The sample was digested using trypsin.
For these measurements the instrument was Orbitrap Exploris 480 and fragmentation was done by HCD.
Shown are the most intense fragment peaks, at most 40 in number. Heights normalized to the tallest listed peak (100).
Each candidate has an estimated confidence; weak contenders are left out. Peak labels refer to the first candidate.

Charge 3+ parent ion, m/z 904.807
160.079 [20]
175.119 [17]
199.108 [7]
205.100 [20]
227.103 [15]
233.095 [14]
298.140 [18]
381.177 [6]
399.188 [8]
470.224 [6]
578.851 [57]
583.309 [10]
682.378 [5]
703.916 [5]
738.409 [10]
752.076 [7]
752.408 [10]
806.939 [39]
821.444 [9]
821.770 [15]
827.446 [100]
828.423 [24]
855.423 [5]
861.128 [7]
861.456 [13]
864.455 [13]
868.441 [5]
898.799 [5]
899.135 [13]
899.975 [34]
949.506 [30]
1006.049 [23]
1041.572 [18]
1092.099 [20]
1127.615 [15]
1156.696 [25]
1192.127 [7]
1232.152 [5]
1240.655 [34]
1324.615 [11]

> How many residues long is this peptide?
A total of 25 residues.

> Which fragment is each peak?
175.119 y1 | 199.108 internal-TP | 205.100 a2 | 227.103 internal-PE | 233.095 b2 | 298.140 internal-PEA | 399.188 internal-TPEA | 470.224 internal-PEATA | 578.851 y10 2+ | 583.309 internal-PEATAL | 738.409 y13 2+ | 806.939 y14 2+ | 861.128 y24 3+ | 861.456 y24 3+ 13C | 864.455 y15 2+ | 898.799 p-H2O 3+ | 899.135 p-NH3 3+ | 899.975 y16 2+ | 949.506 y17 2+ | 1006.049 y18 2+ | 1041.572 y19 2+ | 1092.099 y20 2+ | 1127.615 y21 2+ | 1156.696 y10 | 1192.127 y22 2+ | 1232.152 y23-NH3 2+ | 1240.655 y23 2+

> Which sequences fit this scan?
MTPEATALVADHGFDPVYGARPLKR
Reliability: secure